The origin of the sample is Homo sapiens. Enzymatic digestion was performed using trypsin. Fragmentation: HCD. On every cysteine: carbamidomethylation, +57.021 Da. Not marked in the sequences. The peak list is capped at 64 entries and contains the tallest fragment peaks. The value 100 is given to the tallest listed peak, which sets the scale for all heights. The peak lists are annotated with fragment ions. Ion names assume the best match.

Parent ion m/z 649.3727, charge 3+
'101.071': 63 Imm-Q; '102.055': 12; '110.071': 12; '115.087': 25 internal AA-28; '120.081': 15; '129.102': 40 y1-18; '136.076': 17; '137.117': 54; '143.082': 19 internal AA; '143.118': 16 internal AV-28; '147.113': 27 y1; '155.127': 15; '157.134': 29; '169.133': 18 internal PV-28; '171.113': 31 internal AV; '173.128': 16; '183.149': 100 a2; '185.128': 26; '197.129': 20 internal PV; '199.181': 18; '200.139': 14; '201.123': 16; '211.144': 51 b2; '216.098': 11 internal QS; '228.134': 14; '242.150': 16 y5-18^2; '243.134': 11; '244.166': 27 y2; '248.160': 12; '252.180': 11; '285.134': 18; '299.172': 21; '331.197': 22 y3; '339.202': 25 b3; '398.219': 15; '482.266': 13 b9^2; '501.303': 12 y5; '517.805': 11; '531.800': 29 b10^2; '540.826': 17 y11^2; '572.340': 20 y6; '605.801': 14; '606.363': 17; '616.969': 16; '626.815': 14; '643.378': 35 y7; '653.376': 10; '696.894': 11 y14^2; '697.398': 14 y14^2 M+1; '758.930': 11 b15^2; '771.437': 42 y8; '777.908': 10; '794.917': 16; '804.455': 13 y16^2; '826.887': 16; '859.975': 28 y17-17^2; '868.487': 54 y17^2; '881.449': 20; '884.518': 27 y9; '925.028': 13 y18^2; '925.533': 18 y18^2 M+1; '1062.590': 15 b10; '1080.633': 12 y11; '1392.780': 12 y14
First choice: PIQSKPQSPVIQAAAVSPK
Certainty: 0.99
Elemental formula: C87H148N24O26
Theoretical neutral mass: 1945.0997 Da
Precursor error: -1.7 ppm
Explained intensity: 65%
Cleavages seen: 15 of 18
From protein: Brefeldin A-inhibited guanine nucleotide-exchange protein 2 (ARFGEF2, Q9Y6D5)
Measured neutral mass: 1945.096 Da
Residues the ladder does not order: S4-K5, P6-S8